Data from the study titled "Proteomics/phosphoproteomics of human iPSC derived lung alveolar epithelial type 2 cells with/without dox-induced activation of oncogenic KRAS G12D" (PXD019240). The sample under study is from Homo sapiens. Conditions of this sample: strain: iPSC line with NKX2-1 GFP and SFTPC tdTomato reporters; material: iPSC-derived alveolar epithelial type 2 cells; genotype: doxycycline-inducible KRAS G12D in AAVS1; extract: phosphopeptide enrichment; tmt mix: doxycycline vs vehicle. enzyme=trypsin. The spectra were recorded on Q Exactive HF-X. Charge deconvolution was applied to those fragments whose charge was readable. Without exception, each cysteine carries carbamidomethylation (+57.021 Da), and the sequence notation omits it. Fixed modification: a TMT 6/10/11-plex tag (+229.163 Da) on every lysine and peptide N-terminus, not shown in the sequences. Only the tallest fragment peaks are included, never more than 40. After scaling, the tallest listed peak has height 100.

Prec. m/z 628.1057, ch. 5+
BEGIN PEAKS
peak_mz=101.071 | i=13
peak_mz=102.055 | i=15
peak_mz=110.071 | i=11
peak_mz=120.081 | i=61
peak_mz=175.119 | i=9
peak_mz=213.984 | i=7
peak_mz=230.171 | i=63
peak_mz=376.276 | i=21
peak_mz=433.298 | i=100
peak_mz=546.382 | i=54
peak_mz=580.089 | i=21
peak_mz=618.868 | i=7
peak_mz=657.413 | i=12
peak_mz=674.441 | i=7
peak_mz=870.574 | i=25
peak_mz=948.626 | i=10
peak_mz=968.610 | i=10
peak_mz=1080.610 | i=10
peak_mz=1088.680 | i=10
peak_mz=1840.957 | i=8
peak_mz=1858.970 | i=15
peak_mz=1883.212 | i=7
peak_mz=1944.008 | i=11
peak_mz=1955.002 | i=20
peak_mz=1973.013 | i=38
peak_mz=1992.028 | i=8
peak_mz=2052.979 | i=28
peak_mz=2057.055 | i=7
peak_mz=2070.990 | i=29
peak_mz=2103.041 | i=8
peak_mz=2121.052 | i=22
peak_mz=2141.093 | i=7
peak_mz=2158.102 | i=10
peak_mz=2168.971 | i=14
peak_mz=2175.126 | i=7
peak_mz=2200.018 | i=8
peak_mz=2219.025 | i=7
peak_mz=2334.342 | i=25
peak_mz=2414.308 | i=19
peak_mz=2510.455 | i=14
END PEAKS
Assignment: unknown
Neutral mass: 3135.492 Da